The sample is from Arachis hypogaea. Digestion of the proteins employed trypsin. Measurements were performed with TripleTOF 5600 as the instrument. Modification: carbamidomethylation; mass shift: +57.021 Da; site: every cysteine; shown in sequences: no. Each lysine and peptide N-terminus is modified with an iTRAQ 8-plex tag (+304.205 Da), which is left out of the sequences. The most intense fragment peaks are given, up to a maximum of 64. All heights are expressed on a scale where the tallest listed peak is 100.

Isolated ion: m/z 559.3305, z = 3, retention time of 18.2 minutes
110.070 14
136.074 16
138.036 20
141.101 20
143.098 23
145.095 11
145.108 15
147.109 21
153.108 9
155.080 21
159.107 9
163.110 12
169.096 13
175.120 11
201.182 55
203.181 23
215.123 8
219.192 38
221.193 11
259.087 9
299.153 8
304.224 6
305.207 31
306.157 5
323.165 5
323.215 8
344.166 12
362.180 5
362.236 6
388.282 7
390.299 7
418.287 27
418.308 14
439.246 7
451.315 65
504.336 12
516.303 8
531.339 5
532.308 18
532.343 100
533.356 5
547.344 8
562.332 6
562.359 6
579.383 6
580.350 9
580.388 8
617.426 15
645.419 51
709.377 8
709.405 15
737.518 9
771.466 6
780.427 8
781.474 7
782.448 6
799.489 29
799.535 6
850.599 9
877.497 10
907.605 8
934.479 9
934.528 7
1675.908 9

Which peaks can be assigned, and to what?
390.299 a1 | 418.287 b1 | 439.246 y5(2+) | 451.315 y1 | 504.336 a2 | 532.343 b2 | 562.359 y2-H2O | 580.350 y2 | 617.426 a3 | 645.419 b3 | 709.405 y3 | 780.427 y4 | 781.474 b5-H2O | 799.489 b5 | 877.497 y5 | 934.528 y6

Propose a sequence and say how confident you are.
LNLPGPAEEK
Confidence: 99%

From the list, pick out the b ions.
b1, b2, b3 and b5.

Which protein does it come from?
Pentatricopeptide repeat-containing protein (Ahy_A03g011735, A0A445DRL0), residues 378 to 387 (other genes whose proteins hold it: 1).

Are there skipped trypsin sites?
Zero.